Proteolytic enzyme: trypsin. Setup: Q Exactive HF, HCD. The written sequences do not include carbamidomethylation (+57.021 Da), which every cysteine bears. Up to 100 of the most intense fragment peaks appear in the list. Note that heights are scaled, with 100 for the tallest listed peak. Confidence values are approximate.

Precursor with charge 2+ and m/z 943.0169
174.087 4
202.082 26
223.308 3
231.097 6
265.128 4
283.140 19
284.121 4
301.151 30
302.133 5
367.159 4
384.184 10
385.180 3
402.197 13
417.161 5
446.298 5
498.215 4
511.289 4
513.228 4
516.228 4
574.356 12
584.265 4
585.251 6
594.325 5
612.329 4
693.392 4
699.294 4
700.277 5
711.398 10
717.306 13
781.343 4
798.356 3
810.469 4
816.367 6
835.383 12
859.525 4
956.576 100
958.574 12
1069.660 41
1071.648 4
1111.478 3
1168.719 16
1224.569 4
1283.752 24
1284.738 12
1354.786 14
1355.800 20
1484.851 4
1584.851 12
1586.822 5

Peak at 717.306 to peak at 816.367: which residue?
The step is 99.061; valine (V) has residue mass 99.068 and matches it.

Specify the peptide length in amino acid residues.
The peptide is 18 residues long.

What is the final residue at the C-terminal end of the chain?
K = lysine.

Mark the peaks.
y4 (446.298) | y5 +Q (574.356) | y8 +ATI (859.525) | y9 +P (956.576) | y10 +L (1069.660) | y11 +V (1168.719) | y12 +D (1283.752) | y13 +A (1354.786) | b2 +NS (202.082) | b3 +V (301.151) | b4 +T (402.197) | b7 +EAD (717.306) | b8 +V (816.367) | b3-H2O (283.140) | b3-NH3 (284.121) | b4-H2O (384.184) | b5-H2O (513.228) | b6-H2O (584.265) | b6-NH3 (585.251) | b7-H2O (699.294) | b7-NH3 (700.277) | b8-H2O (798.356) | a2 (174.087) | TE internal (231.097) | TEA internal (302.133) | TEAD internal (417.161) | PATIQ internal (511.289) | y13 isotope (1355.800)

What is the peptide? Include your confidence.
NSVTEADVLPATIQTVVK (firm, 99%)

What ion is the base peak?
Identity of m/z 956.576: y9 - the last 9 residues (PATIQTVVK), charge 1+.

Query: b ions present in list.
b2, b3, b4, b7 and b8.